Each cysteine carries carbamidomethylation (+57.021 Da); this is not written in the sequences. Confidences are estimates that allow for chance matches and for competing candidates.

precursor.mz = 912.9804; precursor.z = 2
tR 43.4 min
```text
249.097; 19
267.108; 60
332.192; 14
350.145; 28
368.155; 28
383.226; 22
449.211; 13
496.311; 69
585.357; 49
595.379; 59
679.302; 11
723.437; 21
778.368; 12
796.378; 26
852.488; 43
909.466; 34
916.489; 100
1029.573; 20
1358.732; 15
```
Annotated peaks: 332.192 = y4; 916.489 = y10; 1029.573 = y11; 1358.732 = y14; 267.108 = b2; 368.155 = b3; 796.378 = b7; 909.466 = b8; 852.488 = y10-CH4SO; 249.097 = b2-H2O; 350.145 = b3-H2O; 449.211 = b4-H2O; 679.302 = b6-H2O; 778.368 = b7-H2O
Putative peptide: EHTVTEVIPGM[Oxidation]VAIAGGK, probability 90%
Formula: C79H133N21O26S | Mass error: +0.6 ppm | Share of listed intensity explained: 66% | Bond coverage: 6 of 17 | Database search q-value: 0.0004 | Observed mass: 1823.946 Da | Order not shown by the fragments: E1-H2, T5-V7, P9-I14, A15-K18

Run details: Sample details: organism: Homo sapiens; material: dental calculus (ancient). Proteolysis was carried out with trypsin. Run on Q Exactive HF.